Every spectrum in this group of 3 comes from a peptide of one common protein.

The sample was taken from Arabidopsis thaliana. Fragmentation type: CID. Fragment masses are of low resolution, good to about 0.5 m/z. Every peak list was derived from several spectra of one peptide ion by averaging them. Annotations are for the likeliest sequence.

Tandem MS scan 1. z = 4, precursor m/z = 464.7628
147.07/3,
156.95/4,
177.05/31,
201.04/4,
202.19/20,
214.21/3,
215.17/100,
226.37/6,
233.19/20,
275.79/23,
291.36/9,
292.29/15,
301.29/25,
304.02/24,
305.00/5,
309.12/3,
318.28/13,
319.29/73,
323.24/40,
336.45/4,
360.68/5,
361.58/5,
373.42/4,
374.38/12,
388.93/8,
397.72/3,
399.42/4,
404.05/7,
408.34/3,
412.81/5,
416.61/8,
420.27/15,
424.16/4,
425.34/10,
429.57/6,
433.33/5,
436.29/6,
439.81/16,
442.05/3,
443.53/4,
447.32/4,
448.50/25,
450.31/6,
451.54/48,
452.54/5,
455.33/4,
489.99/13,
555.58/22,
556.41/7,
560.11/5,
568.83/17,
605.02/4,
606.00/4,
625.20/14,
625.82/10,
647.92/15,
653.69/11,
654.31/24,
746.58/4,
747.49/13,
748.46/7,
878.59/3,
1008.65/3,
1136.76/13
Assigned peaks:
| m/z | ion |
|---|---|
| 226.37 | y(1)^2 |
| 275.79 | y(2)^2 |
| 374.38 | b(4)^2 |
| 420.27 | b(1) |
| 425.34 | y(5)^2 |
| 433.33 | y(1)-H2O |
| 439.81 | b(5)^2 |
| 451.54 | y(1) |
| 452.54 | y(1) iso1 |
| 489.99 | y(6)^2 |
| 555.58 | y(7)^2 |
| 568.83 | b(7)^2 |
| 605.02 | y(8)^2 |
| 625.20 | b(8)^2 |
| 653.69 | y(9)-H2O^2 or b(9)^2 |
| 747.49 | b(4) |
| 748.46 | b(4) iso1 |
| 878.59 | b(5) |
| 1136.76 | b(7) |
Best candidate: (itraq8)-DLDVMEELGVK(itraq8), probability 0.99

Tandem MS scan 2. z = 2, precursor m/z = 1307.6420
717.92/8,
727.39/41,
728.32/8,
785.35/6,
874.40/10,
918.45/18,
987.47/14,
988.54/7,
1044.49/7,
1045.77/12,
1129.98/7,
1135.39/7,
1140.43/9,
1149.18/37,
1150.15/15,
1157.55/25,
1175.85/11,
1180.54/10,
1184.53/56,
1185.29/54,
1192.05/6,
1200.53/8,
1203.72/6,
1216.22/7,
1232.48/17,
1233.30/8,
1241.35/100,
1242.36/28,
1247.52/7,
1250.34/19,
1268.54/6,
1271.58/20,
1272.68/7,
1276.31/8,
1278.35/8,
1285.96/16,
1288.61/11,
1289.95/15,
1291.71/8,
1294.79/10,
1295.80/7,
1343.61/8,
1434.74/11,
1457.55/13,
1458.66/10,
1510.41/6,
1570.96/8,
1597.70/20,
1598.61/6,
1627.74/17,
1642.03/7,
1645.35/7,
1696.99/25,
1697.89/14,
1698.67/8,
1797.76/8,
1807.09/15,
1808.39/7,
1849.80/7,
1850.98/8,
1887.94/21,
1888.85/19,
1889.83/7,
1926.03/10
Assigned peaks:
| m/z | ion |
|---|---|
| 727.39 | b(4) |
| 728.32 | b(4) iso1 |
| 874.40 | b(5) |
| 918.45 | y(8) |
| 987.47 | b(6) |
| 988.54 | b(6) iso1 |
| 1044.49 | b(7) |
| 1149.18 | b(17)^2 |
| 1157.55 | b(8) |
| 1180.54 | y(10) |
| 1184.53 | b(18)^2 |
| 1241.35 | b(19)^2 |
| 1271.58 | b(9) |
| 1272.68 | b(9) iso1 |
| 1343.61 | y(11) |
| 1434.74 | b(10) |
| 1457.55 | y(12) |
| 1458.66 | y(12) iso1 |
| 1597.70 | b(11) |
| 1598.61 | b(11) iso1 |
| 1627.74 | y(14) |
| 1797.76 | b(13) |
| 1887.94 | y(16) |
| 1888.85 | y(16) iso1 |
| 1926.03 | b(14) |
Best candidate: (itraq8)-GSYDFLGLNYYVTQYAHALD, probability 0.99

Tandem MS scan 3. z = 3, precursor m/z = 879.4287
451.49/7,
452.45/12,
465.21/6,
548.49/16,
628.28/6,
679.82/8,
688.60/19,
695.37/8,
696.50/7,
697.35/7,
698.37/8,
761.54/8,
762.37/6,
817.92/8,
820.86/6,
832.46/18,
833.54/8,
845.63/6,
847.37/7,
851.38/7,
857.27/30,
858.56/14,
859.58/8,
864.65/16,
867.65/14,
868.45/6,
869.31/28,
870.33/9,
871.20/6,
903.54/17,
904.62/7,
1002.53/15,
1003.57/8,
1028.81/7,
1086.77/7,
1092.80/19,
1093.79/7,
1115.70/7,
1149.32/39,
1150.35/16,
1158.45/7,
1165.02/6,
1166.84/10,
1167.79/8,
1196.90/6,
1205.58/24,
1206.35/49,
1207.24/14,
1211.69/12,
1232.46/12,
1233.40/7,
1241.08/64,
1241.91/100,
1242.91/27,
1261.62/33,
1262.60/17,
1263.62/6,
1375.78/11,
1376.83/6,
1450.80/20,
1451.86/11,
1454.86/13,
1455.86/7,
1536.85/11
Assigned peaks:
| m/z | ion |
|---|---|
| 452.45 | y(8)^2 |
| 465.21 | b(1) |
| 628.28 | b(2) |
| 679.82 | b(10)^2 |
| 688.60 | y(12)^2 |
| 695.37 | y(6) |
| 761.54 | b(11)^2 |
| 817.92 | b(12)^2 |
| 832.46 | y(7) |
| 833.54 | y(7) iso1 |
| 857.27 | b(5) |
| 858.56 | b(13)-H2O^2 |
| 867.65 | b(13)^2 |
| 903.54 | y(8) |
| 904.62 | y(8) iso1 |
| 1002.53 | y(9) |
| 1003.57 | y(9) iso1 |
| 1086.77 | y(20)^2 |
| 1092.80 | b(17)^2 |
| 1115.70 | y(10) |
| 1149.32 | b(18)^2 |
| 1205.58 | b(19)^2 |
| 1241.08 | b(20)^2 |
| 1261.62 | b(9) |
| 1262.60 | b(9) iso1 |
| 1375.78 | y(12) |
| 1376.83 | y(12) iso1 |
Best candidate: (itraq8)-C(cam)YGGDSSTEPYIVAHNQLLAH, probability 0.99

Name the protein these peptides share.
Myrosinase 2 (TGG2, Q9C5C2).

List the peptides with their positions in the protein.
DLDVMEELGVK (112-122), CYGGDSSTEPYIVAHNQLLAH (244-264), GSYDFLGLNYYVTQYAHALD (349-368).

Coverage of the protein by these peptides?
The protein has 547 residues and they cover 52 of them (10%).